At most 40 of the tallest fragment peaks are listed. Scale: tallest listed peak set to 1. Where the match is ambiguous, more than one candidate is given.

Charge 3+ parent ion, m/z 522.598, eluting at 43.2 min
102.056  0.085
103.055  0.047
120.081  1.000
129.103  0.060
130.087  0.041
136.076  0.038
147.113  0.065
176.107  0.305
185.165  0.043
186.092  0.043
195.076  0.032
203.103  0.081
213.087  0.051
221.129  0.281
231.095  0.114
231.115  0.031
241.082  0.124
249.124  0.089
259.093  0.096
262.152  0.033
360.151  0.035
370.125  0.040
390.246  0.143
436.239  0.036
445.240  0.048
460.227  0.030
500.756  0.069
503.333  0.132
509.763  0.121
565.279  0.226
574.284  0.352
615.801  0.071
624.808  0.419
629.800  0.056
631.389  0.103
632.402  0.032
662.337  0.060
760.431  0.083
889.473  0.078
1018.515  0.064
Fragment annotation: 120.08 (immonium F) | 624.81 (y_10^2) | 574.28 (y_9^2) | 221.13 (internal FT-CO) | 565.28 (y_9-H2O^2) | 390.25 (y_3) | 503.33 (y_4) | 241.08 (internal EE-H2O) | 509.76 (y_8^2) | 631.39 (y_5) | 259.09 (internal EE) | 249.12 (internal FT) | 102.06 (immonium E) | 760.43 (y_6) | 889.47 (y_7) | 615.80 (y_10-H2O^2) | 500.76 (y_8-H2O^2) | 147.11 (y_1) | 1018.52 (y_8) | 129.10 (y_1-H2O) | 445.24 (y_7^2) | 130.09 (y_1-NH3) | 436.24 (y_7-H2O^2) | 231.12 (internal FT-H2O)
Rank 1: [Acetyl]-KFTEEEEQLSRK [75%]; or K[Acetyl]FTEEEEQLSRK [15%]
The fragments leave the site open.
Protein's organism: Homo sapiens; Observed mass: 1564.772 Da

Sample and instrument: Sample: Homo sapiens. Conditions of this sample: method: Q Exactive, LC-MS/MS. The fragmentation method was HCD.